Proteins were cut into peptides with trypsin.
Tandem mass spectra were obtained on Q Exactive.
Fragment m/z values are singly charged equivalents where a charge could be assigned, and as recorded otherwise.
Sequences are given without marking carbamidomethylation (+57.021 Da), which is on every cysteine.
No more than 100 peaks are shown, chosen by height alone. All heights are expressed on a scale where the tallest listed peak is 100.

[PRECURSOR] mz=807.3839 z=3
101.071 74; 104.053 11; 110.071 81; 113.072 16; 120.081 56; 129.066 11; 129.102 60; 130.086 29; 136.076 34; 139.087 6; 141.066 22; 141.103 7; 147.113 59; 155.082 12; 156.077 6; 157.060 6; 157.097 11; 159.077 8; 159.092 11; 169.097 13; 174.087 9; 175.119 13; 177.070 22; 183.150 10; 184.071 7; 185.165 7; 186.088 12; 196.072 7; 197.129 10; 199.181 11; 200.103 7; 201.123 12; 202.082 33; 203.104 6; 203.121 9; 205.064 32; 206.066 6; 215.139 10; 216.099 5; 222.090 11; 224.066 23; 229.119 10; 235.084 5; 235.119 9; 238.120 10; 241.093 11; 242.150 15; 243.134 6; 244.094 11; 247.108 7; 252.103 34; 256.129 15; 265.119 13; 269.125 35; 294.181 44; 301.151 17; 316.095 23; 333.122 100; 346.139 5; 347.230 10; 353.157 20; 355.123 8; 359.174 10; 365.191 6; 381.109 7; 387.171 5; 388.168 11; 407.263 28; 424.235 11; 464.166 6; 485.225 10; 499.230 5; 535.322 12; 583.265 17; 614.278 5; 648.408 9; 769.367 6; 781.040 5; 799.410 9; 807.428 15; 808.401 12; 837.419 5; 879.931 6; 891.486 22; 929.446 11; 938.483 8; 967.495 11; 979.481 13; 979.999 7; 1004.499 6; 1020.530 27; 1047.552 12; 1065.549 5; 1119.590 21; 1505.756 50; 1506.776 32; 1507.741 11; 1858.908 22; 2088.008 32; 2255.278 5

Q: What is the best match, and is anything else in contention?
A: M[Oxidation]GQMVTNHPGTMVEDQLQLFK, very strong

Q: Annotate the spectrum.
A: 101.071: immonium Q, 104.053: immonium M, 110.071: immonium H, 120.081: immonium F, 129.102: y(1)-H2O, 130.086: y(1)-NH3, 141.066: b(2)-CH4SO, 147.113: y(1), 155.082: internal PG, 159.077: internal GT, 177.070: a(2), 186.088: internal GQ, 201.123: internal VT, 205.064: b(2), 206.066: b(2) iso1, 216.099: internal TN, 229.119: internal VE, 235.119: internal HP, 238.120: internal PGT-H2O, 242.150: internal QL, 244.094: internal DQ, 256.129: internal PGT, 269.125: b(3)-CH4SO, 294.181: y(2), 316.095: b(3)-NH3, 333.122: b(3), 353.157: internal TNH, 359.174: internal QMV, 387.171: internal PGTM, 407.263: y(3), 464.166: b(4), 499.230: b(5)-CH4SO, 535.322: y(4), 648.408: y(5), 891.486: y(7), 929.446: y(16)++, 1020.530: y(8), 1119.590: y(9), 1505.756: y(13), 2088.008: y(18)